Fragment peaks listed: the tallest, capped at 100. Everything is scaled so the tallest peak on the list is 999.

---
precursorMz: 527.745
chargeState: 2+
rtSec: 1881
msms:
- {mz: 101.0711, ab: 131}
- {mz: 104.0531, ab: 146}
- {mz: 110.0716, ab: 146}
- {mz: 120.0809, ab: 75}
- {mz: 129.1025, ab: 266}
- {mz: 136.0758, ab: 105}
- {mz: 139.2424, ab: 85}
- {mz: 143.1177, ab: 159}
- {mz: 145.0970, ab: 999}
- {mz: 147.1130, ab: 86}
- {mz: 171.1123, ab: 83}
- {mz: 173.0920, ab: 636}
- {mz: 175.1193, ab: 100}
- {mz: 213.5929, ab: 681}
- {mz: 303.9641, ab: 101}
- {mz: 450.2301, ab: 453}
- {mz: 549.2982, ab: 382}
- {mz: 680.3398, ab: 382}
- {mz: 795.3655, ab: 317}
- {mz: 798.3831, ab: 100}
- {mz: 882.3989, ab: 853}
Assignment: TASDMVSTSR - 0.99
Modified residues: none; Molecular formula: C40H71N13O18S; Cleavages seen: 6 of 9; Observed mass: 1053.475 Da
Fragment annotation: M immonium 104.0531 | a(2) 145.0970 | b(2) 173.0920 | y(1) 175.1193 | y(4) 450.2301 | y(5) 549.2982 | y(6) 680.3398 | y(7) 795.3655 | y(8) 882.3989

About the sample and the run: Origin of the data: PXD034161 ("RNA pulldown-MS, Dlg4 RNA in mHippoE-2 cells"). Species sampled: Mus musculus. The study seeks RNA-binding proteins that prefer m6A-modified RNA, using a biotinylated RNA bait from a known m6A site in the Dlg4 (PSD-95) mRNA 3'-UTR. Lysates of a mouse hippocampal cell line were pulled down with m6A-RNA, unmodified A-RNA or no RNA, and the eluates were compared by proteomics. Sample conditions: strain: mHippoE-2; material: hippocampal cell line lysate; extract: RNA pulldown, streptavidin-agarose, biotin elution. The peptides result from digestion with trypsin. Acquired on Q Exactive HF.